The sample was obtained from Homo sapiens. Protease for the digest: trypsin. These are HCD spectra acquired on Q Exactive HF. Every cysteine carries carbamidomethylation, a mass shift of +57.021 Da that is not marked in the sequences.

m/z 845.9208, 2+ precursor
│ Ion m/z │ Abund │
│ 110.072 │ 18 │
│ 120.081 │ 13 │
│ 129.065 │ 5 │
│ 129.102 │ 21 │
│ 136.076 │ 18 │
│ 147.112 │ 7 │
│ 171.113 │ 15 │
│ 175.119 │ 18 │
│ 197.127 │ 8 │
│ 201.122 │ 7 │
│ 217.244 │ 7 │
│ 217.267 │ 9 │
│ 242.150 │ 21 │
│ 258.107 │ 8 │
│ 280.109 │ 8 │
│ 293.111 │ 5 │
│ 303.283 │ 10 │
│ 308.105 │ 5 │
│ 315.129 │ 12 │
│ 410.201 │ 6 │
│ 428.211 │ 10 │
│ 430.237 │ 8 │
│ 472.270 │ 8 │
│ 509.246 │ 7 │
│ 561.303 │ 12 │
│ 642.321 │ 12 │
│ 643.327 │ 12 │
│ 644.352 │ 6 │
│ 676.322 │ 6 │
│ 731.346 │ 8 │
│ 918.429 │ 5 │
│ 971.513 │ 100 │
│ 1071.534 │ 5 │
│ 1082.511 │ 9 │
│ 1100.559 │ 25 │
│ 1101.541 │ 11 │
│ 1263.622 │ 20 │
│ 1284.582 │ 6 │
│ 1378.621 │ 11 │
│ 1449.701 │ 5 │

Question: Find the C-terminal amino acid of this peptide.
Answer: Arginine, R.

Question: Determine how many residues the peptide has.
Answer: It has 15 residues.

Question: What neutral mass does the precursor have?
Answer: 1689.827 Da, which is the difference m/z − 1.00728 multiplied by 2.

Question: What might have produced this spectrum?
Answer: IGAADYQ[Deamidated]PTEQDILR
Confidence in the match: 99%

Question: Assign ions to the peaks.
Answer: internal GA = 129.065, immonium Y = 136.076, b(2)+ = 171.113, y(1)+ = 175.119, b(3)+ = 242.150, internal EQ = 258.107, internal YQ[Deamidated] = 293.111, internal GAAD = 315.129, b(5)-H2O+ = 410.201, b(5)+ = 428.211, b(9)+ = 918.429, y(8)+ = 971.513, y(9)+ = 1100.559, y(10)+ = 1263.622, y(12)+ = 1449.701

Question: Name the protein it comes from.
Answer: Guanine nucleotide-binding protein G(o) subunit alpha (GNAO1, P09471), residues 163 to 177.

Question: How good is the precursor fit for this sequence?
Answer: Theoretical m/z 845.9178; mass error +3.6 ppm.

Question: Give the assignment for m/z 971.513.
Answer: Peak at m/z 971.513, assigned y(8)+: the last 8 residues (PTEQDILR), charge 1+.